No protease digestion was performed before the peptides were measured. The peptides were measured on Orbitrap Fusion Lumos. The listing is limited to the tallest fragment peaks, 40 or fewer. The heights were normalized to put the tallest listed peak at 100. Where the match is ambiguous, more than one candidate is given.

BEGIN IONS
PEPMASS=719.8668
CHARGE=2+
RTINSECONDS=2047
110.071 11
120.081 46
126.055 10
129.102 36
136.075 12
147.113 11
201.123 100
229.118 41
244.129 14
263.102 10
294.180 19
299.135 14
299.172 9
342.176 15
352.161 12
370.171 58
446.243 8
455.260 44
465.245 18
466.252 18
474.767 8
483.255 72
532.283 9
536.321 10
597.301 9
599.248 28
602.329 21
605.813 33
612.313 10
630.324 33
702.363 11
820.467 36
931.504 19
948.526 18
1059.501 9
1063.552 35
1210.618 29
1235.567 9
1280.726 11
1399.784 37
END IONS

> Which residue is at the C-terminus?
Lysine, K.

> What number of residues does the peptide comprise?
Residue count: 12.

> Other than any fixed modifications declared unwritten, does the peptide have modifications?
No reportable modification.

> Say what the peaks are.
201.123 (a(2)), 120.081 (imm F), 229.118 (b(2)), 129.102 (y(1)-H2O), 820.467 (y(7)), 1063.552 (y(9)), 605.813 (y(10) 2+), 1210.618 (y(10)), 931.504 (y(8)-NH3), 294.180 (y(2)), 466.252 (y(8)-NH3 2+), 948.526 (y(8)), 342.176 (internal-NLN), 147.113 (y(1)), 536.321 (y(4)), 263.102 (internal-FD), 597.301 (y(10)-NH3 2+), 532.283 (y(9) 2+), 474.767 (y(8) 2+)

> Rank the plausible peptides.
DIFDQGNLNKFK
P(correct): 0.99

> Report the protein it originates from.
Aspartate, glycine, lysine and serine-rich protein (LOC103512488, A0A3Q0IZR5), residues 247 to 258.

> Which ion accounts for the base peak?
Peak at m/z 201.123, assigned a(2): the first 2 residues (DI), charge 1+, minus CO.

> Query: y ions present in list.
y1, y2, y4, y7, y8, y9 and y10.

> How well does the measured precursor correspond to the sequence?
We calculate m/z 719.8699, so the error is -4.3 ppm.